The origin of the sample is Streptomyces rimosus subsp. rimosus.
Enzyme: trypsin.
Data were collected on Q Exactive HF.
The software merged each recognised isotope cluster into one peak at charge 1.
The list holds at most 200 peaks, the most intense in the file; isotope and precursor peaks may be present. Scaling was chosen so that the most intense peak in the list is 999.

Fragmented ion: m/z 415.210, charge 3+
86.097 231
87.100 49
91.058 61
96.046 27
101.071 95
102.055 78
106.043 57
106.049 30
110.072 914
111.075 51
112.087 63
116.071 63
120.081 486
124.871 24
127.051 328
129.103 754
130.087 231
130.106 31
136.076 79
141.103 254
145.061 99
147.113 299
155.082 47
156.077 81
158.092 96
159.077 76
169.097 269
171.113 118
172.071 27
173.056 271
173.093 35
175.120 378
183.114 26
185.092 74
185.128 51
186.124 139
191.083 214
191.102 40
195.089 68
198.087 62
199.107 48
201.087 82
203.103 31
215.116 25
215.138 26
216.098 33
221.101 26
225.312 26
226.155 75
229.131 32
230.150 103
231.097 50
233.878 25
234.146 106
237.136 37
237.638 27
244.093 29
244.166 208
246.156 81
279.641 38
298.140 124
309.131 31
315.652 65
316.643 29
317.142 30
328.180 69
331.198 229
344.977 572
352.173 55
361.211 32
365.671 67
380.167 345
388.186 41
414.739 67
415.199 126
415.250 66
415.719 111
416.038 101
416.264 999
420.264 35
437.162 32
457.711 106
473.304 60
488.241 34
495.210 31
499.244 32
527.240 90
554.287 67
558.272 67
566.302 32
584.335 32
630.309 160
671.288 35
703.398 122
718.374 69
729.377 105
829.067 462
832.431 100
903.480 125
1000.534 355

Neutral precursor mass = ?
From (m/z − 1.00728) × 3 we get 1242.608 Da.

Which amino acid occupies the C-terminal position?
Lysine, K.

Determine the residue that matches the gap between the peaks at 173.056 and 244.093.
The residue matching the gap of 71.037 is alanine (A), residue mass 71.037.

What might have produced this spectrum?
GDAPAETETKPK
Reliability: 0.99

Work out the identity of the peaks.
y1 at 147.113, y2 at 244.166, y6 at 703.398, y8 at 903.480, y9 at 1000.534, b2 at 173.056, b3 at 244.093, y1-H2O at 129.103, y1-NH3 at 130.087, y2-H2O at 226.155, a2 at 145.061, a3 at 216.098, Imm-E at 102.055, y1-H2O isotope at 130.106

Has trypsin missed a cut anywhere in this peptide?
There are none.

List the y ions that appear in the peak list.
y1, y2, y6, y8 and y9.

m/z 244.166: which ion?
The identity of the m/z 244.166 peak is y2: the last 2 residues (PK), charge 1+.